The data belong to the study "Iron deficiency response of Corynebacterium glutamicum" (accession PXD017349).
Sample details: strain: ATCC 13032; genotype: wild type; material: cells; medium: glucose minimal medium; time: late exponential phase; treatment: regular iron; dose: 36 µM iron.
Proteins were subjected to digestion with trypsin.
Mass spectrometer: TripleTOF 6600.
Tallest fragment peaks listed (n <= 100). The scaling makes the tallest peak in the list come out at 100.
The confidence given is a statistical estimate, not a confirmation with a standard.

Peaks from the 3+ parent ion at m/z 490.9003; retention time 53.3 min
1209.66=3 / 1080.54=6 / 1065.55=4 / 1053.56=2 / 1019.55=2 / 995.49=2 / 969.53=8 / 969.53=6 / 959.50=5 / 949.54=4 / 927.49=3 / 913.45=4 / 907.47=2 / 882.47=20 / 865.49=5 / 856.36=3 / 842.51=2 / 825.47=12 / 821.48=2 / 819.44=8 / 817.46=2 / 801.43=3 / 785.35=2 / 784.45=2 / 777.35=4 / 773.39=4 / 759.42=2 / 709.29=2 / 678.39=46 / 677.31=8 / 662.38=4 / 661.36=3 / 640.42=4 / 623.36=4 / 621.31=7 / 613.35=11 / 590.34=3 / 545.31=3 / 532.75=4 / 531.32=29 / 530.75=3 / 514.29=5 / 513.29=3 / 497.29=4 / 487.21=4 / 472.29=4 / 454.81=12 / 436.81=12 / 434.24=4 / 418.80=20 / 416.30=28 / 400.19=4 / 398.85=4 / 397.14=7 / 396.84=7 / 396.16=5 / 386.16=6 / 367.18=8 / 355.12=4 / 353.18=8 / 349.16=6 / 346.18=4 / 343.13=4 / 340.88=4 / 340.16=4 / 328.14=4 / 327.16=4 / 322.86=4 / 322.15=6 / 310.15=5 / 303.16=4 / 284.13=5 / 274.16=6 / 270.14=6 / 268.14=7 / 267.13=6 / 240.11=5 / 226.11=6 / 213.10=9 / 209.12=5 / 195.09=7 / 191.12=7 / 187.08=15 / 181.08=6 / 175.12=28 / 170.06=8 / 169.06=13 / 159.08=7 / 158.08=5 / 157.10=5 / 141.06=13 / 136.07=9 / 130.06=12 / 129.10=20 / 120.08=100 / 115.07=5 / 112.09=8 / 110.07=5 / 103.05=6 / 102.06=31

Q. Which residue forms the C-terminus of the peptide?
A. Arginine, i.e. R.

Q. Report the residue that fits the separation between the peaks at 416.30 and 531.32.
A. The distance between the peaks is 115.02, which fits the residue mass of aspartate (D), 115.03.

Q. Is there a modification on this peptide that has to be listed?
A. No reportable modification.

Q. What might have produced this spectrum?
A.
  EGGEESGFFDKLR | confident, 99%

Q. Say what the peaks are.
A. 175.12 (y1) | 416.30 (y3) | 531.32 (y4) | 678.39 (y5) | 825.47 (y6) | 882.47 (y7) | 969.53 (y8) | 514.29 (y4-NH3) | 661.36 (y5-NH3) | 1080.54 (y9-H2O) | 169.06 (b2-H2O) | 355.12 (b4-H2O) | 102.06 (a1) | 159.08 (a2) | 120.08 (F immonium)